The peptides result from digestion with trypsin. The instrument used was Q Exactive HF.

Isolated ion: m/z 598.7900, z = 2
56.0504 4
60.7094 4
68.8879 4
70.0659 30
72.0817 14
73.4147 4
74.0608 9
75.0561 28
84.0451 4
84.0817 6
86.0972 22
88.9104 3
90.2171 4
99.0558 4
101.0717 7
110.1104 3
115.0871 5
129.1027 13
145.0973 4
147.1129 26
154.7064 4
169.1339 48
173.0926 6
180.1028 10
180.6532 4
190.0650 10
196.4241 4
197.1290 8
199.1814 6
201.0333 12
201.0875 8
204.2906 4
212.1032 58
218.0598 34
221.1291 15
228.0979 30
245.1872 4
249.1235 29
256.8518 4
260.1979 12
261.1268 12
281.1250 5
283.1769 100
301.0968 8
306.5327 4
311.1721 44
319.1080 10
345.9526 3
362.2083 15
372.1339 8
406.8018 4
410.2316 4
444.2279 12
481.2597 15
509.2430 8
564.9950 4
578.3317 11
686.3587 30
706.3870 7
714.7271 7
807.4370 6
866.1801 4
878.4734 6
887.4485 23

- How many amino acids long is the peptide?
  It contains 11 residues.

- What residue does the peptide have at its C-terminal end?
  K (lysine).

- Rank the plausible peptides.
  GC[Carbamidomethyl]TATQGNFLK
Confidence in the match: 99%
Not ruled out: none close

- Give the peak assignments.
  147.1129 (y1+) | 260.1979 (y2+) | 578.3317 (y5+) | 706.3870 (y6+) | 807.4370 (y7+) | 878.4734 (y8+) | 218.0598 (b2+) | 319.1080 (b3+) | 129.1027 (y1-H2O+) | 481.2597 (y9-H2O++) | 301.0968 (b3-H2O+) | 372.1339 (b4-H2O+) | 190.0650 (a2+) | 74.0608 (immonium T) | 84.0451 (immonium Q-NH3) | 84.0817 (immonium K-NH3) | 86.0972 (immonium L/I) | 101.0717 (immonium Q)